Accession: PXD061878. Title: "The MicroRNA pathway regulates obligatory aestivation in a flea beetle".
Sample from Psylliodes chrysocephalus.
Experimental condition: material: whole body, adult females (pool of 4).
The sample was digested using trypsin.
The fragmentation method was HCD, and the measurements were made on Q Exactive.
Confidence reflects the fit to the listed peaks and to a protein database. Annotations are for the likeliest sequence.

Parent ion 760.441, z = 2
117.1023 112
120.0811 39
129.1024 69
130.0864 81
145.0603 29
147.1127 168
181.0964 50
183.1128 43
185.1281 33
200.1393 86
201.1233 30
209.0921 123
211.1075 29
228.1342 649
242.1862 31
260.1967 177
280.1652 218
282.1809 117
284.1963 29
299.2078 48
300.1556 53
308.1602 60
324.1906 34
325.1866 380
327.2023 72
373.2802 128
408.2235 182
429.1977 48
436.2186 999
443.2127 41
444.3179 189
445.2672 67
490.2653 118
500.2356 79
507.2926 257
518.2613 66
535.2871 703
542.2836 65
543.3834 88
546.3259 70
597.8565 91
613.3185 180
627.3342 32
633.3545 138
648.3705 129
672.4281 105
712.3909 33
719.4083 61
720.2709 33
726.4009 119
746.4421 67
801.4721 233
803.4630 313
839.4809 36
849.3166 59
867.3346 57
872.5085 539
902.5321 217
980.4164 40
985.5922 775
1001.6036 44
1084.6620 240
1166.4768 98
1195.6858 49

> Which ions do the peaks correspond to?
* 147.11 = y1 +K
* 260.20 = y2 +L
* 373.28 = y3 +L
* 444.32 = y4 +A
* 543.38 = y5 +V
* 672.43 = y6 +E
* 801.47 = y7 +E
* 872.51 = y8 +A
* 985.59 = y9 +L
* 1084.66 = y10 +V
* 209.09 = b2 +[Gln->pyro-Glu]-QP
* 308.16 = b3 +V
* 436.22 = b4 +Q
* 535.29 = b5 +V
* 648.37 = b6 +L
* 719.41 = b7 +A
* 129.10 = y1-H2O
* 130.09 = y1-NH3
* 242.19 = y2-H2O
* 1195.69 = y11-NH3
* 597.86 = y11-H2O++
* 518.26 = b5-NH3
* 181.10 = a2
* 280.17 = a3
* 408.22 = a4
* 507.29 = a5
* 185.13 = internal LA
* 200.14 = internal VQ-CO
* 228.13 = internal VQ
* 284.20 = internal VLA
* 300.16 = internal EVA
* 325.19 = internal PVQ
* 327.20 = internal VQV
* 429.20 = internal AEEV
* 443.21 = internal LAEE

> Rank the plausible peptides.
[Gln->pyro-Glu]-QPVQVLAEEVALLK (almost certain)

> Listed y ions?
y1, y2, y3, y4, y5, y6, y7, y8, y9 and y10.

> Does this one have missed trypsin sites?
None.